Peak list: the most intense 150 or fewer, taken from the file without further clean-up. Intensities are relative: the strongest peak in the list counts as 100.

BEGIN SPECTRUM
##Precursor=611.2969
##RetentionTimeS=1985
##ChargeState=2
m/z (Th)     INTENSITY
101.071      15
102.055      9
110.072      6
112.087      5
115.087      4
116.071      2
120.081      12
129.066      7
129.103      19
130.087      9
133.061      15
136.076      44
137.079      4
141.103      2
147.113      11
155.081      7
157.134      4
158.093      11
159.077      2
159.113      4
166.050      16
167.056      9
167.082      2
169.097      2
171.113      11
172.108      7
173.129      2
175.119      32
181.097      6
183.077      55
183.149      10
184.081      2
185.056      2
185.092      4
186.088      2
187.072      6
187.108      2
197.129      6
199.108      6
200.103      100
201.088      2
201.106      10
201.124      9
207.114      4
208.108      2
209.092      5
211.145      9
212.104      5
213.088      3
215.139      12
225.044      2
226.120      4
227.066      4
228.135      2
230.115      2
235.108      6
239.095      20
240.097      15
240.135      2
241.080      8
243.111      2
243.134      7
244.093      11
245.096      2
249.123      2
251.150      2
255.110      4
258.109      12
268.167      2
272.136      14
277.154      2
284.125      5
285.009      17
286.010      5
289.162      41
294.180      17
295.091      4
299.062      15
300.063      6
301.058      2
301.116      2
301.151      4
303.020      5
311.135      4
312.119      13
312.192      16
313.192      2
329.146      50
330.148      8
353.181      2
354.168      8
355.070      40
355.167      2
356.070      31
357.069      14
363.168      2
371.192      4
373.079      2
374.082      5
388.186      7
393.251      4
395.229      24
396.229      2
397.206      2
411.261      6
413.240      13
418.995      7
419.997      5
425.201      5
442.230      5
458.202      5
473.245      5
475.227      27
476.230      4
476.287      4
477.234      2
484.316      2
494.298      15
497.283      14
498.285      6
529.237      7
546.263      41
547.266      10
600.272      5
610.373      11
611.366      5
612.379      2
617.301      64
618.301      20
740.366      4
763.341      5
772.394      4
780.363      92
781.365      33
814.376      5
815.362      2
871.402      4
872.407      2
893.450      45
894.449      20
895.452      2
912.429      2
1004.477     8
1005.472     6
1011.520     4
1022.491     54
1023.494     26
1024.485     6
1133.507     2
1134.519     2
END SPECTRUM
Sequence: AQELYAAGENR
Conf.: firm
Chemical formula: C51H80N16O19; Precursor mass error: +0.6 ppm; Protein: Annexin A11 (ANXA11, P50995); Neutral mass: 1220.579 Da; Order not shown by the fragments: A1-Q2, G8-E9
Fragment matches:
101.071: Imm-Q
102.055: Imm-E
112.087: Imm-R-NH3
129.066: int AG
136.076: Imm-Y
137.079: Imm-Y+i
158.093: y1-NH3
159.077: int GE-CO
172.108: a2
175.119: y1
183.077: b2-NH3
184.081: b2-NH3+i
187.072: int GE
200.103: b2
201.106: b2+i
207.114: int YA-CO
215.139: int EL-CO
230.115: int QE-CO
235.108: int YA
240.097: int QE-H2O
243.134: int EL
244.093: int EN
245.096: int EN+i
258.109: int QE
272.136: y2-NH3
277.154: int LY
289.162: y2
301.116: int GEN
301.151: a3
311.135: b3-H2O
312.119: b3-NH3
329.146: b3
330.148: b3+i
353.181: int QEL-H2O
363.168: int YAAG
371.192: int QEL
425.201: b4-NH3
442.230: b4
458.202: y4-NH3
475.227: y4
476.230: y4+i
477.234: int ELYA
529.237: y5-NH3
546.263: y5
547.266: y5+i
600.272: y6-NH3
617.301: y6
618.301: y6+i
763.341: y7-NH3
780.363: y7
781.365: y7+i
893.450: y8
894.449: y8+i
895.452: y8+2i
1004.477: y9-H2O
1005.472: y9-H2O+i
1022.491: y9
1023.494: y9+i

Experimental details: Material from Homo sapiens was analysed. The sample: material: primary macrophages; treatment: influenza A virus infection (H3N2 Udorn); time: 6 h; extract: phosphopeptide enrichment (iron affinity); method: Q Exactive positive DDA top10 HCD, 110 min gradient. Fragmentation type: HCD.